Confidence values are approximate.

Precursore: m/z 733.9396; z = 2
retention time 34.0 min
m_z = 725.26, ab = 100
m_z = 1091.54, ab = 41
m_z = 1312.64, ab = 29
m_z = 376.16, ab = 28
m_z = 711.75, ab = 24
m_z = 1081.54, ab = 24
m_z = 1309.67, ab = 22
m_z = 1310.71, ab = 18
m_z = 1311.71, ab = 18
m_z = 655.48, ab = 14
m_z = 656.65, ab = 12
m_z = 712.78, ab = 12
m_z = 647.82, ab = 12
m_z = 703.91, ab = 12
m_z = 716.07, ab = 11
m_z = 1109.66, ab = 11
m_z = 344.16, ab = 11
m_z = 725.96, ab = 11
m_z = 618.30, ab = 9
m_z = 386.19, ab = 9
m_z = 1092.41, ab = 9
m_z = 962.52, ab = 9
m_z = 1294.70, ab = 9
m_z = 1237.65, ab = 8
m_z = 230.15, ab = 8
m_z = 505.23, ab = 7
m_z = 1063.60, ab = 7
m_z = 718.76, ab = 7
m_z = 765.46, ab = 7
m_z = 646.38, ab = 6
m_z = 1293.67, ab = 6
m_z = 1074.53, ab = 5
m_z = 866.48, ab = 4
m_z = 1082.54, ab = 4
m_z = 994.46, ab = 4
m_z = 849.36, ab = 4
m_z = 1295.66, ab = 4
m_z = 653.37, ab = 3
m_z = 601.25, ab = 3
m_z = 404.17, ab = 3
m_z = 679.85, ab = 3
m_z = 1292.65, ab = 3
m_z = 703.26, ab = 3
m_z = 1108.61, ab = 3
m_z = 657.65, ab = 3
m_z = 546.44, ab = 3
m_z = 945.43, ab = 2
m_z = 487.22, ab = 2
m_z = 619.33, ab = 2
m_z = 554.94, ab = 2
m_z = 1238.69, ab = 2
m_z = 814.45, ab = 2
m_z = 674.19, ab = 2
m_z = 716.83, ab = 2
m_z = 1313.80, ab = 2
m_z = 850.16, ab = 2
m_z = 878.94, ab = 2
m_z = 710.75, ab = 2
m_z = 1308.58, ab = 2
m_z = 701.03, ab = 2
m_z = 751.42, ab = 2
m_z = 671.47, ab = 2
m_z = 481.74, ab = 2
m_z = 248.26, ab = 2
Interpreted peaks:
y1: 376.16
b1: 386.19
y2-H2O: 487.22
y2: 505.23
y3: 618.30
y3 M+1: 619.33
p-H2O 2+: 725.26
y4: 765.46
y5: 866.48
b6-NH3: 945.43
b6: 962.52
y6: 994.46
b7-NH3: 1074.53
y7: 1081.54
y7 M+1: 1082.54
b7: 1091.54
b7 M+1: 1092.41
Rank 1: (tmt)-RSQTFLEK(tmt)
Estimated confidence: 99%
Chemical formula: C60[13C]8H113N15[15N]2O18 | Calculated mass: 1465.8659 Da | Mass error: -0.8 ppm | Matched intensity: 45% | Backbone bonds with an ion: 7 of 7 | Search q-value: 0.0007 | Protein's organism: Homo sapiens | Observed mass: 1465.865 Da

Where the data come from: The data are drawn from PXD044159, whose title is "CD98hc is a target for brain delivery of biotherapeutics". The biological source of the sample is Homo sapiens. The peptides result from digestion with trypsin. The instrument in this experiment was Orbitrap Fusion; ions were fragmented by CID. The fragment scans are low resolution (about ±0.5 m/z).